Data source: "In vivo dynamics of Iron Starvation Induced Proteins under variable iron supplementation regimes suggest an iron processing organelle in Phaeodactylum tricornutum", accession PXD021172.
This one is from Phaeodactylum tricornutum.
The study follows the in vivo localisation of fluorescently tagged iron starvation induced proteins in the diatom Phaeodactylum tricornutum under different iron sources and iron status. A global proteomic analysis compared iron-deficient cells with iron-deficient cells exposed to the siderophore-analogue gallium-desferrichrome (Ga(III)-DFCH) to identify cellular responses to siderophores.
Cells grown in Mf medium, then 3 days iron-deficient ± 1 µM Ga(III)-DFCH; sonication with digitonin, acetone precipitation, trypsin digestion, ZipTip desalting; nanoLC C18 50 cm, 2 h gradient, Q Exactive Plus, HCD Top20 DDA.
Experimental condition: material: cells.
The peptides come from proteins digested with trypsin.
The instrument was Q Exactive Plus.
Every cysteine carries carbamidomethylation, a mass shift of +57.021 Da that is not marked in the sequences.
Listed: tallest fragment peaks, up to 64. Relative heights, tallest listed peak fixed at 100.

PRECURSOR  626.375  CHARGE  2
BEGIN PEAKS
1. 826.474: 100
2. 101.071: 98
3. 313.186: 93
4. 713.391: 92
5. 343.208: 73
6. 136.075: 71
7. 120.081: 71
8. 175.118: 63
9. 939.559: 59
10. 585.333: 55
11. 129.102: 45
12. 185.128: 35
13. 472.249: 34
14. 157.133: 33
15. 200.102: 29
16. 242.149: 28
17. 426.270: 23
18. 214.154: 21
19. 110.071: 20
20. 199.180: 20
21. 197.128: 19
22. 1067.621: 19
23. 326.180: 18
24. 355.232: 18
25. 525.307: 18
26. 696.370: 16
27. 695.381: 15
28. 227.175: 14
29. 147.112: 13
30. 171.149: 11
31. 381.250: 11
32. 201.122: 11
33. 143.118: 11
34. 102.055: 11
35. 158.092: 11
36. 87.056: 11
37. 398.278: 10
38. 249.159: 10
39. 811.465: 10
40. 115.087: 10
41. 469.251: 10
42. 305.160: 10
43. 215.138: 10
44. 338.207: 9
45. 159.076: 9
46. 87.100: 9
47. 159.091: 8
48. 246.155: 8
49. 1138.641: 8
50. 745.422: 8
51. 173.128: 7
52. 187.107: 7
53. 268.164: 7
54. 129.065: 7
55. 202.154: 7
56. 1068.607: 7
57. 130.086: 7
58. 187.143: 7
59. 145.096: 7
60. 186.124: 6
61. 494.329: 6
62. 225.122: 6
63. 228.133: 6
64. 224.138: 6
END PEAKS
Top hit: LAQLLQLEPAR (99%)
Modified residues: none
Calculated mass: 1250.7347 Da
Cleavages seen: 9 of 10
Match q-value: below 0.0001
Taxon: Phaeodactylum tricornutum
Observed mass: 1250.735 Da
Order taken from the database: L1-A2
Interpreted peaks:
mz,ion
826.474,y7
101.071,imm(Q)
313.186,b3
713.391,y6
343.208,y3
175.118,y1
939.559,y8
585.333,y5
185.128,b2
472.249,y4
157.133,a2
200.102,internal-AQ
242.149,internal-QL
426.270,b4
214.154,internal-QL-CO
199.180,internal-LL-CO
1067.621,y9
326.180,y3-NH3
355.232,internal-QLL
525.307,y9-H2O^2+
696.370,y6-NH3
695.381,y6-H2O
227.175,internal-LL
102.055,imm(E)
158.092,y1-NH3
398.278,a4
246.155,y2